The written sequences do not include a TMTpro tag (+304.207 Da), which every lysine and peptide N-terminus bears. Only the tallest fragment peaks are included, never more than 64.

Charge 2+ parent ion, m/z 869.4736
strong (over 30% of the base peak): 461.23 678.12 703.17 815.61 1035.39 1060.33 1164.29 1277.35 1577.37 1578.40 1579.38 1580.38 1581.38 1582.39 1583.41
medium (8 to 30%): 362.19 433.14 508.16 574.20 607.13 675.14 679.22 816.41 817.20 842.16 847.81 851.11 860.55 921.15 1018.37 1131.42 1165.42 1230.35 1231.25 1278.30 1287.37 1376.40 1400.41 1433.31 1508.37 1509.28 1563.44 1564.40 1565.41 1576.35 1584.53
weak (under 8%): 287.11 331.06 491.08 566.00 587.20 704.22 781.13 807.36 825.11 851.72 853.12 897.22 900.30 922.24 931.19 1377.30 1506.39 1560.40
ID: GVLENGGEAVGLYR
ID confidence: very high
Calculated mass: 1736.9382 Da
Explained intensity: 48%
Bonds covered: 12 of 13
Interpreted peaks:
mz,ion
362.19,b1
461.23,b2 or y9^2+
491.08,y4-17
508.16,y4
574.20,b3
607.13,y5
675.14,a4
678.12,y6
679.22,y6 isotope
703.17,b4
704.22,b4 isotope
807.36,y7
817.20,b5
860.55,prec-18^2+
921.15,y9
922.24,y9 isotope
931.19,b7
1018.37,y10-17
1035.39,y10
1060.33,b8
1131.42,b9
1164.29,y11
1165.42,y11 isotope
1230.35,b10
1231.25,b10 isotope
1277.35,y12
1278.30,y12 isotope
1287.37,b11
1376.40,y13
1377.30,y13 isotope
1400.41,b12
1563.44,b13
1564.40,b13 isotope

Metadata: The sample was prepared from Bacillus phage SPO1. Experimental condition: material: phage-infected cell lysate; extract: soluble protein after heat treatment (PISA); multiplexed conditions: buffer control, 3′3′-cGAMP 200 µM, 3′3′-cGG 200 µM; heat gradient 48–58 °C. Cleaved with trypsin. Instrument used: Orbitrap Eclipse. Fragmentation used: CID. Fragment m/z values are accurate only to about 0.5.